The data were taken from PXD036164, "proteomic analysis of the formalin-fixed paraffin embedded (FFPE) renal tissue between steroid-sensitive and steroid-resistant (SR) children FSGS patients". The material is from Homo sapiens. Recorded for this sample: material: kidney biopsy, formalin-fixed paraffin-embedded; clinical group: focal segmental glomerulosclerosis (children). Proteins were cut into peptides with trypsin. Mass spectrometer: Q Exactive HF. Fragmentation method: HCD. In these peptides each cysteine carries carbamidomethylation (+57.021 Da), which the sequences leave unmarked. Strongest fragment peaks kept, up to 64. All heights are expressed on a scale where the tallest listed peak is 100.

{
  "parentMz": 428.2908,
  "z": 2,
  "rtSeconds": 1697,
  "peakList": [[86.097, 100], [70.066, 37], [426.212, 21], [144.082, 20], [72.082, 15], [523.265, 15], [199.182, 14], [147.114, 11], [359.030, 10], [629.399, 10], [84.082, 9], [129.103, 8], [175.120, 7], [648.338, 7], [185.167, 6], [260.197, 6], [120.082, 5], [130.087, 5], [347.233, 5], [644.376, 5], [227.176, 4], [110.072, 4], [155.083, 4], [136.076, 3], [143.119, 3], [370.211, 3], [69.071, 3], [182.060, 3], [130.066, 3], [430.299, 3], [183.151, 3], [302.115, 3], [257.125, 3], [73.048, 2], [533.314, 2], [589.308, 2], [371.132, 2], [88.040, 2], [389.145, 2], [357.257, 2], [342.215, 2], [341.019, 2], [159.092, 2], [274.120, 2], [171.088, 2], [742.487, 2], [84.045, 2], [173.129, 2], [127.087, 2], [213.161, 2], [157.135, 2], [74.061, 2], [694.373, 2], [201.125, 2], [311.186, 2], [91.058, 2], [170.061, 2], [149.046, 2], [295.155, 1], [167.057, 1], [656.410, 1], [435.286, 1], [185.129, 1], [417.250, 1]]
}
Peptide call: LLAQGLIK (prob. 0.90)
Modifications: none
Share of listed intensity explained: 43%
Backbone bonds with an ion: 5 of 7
Identified fragments:
86.097 → immonium L/I
199.182 → a2+
147.114 → y1+
629.399 → y6+
84.082 → immonium K-NH3
129.103 → y1-H2O+
260.197 → y2+
130.087 → y1-NH3+
227.176 → b2+
370.211 → int LAQG
430.299 → y4+
257.125 → int AQG
742.487 → y7+
84.045 → immonium Q-NH3